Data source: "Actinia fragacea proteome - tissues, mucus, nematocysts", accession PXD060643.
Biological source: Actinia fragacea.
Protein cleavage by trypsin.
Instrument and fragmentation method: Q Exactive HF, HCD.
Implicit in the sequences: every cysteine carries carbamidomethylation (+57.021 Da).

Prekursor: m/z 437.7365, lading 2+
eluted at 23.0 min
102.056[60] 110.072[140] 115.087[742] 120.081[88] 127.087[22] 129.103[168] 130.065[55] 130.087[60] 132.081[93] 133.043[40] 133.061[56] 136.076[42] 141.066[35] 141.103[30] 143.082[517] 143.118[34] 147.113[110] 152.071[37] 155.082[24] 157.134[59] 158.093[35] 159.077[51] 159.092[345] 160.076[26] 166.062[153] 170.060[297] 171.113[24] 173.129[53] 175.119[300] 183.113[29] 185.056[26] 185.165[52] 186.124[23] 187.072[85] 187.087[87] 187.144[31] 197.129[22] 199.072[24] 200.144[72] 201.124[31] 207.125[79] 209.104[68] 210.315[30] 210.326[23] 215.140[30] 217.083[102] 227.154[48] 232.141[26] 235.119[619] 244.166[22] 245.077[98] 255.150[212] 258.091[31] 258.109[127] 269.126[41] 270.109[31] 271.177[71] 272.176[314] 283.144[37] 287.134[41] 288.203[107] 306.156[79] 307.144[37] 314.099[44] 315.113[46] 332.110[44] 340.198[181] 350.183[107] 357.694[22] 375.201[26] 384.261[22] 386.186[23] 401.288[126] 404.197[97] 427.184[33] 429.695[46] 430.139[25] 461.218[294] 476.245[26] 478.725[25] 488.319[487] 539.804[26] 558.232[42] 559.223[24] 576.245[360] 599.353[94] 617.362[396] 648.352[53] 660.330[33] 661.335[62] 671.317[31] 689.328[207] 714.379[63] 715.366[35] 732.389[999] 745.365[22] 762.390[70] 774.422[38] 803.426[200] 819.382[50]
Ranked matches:
1. AADESLLR [0.99]
Error: +3.3 ppm | Bonds covered: 7 of 7
Fragment assignments: 102.056 is imm E | 115.087 is a2 | 143.082 is b2 | 158.093 is y1-NH3 | 175.119 is y1 | 258.109 is b3 | 271.177 is y2-NH3 | 288.203 is y2 | 314.099 is internal-DES-H2O | 332.110 is internal-DES | 357.694 is y6-H2O²⁺ | 384.261 is y3-NH3 | 401.288 is y3 | 488.319 is y4 | 599.353 is y5-H2O | 617.362 is y5 | 714.379 is y6-H2O | 715.366 is y6-NH3 | 732.389 is y6 | 803.426 is y7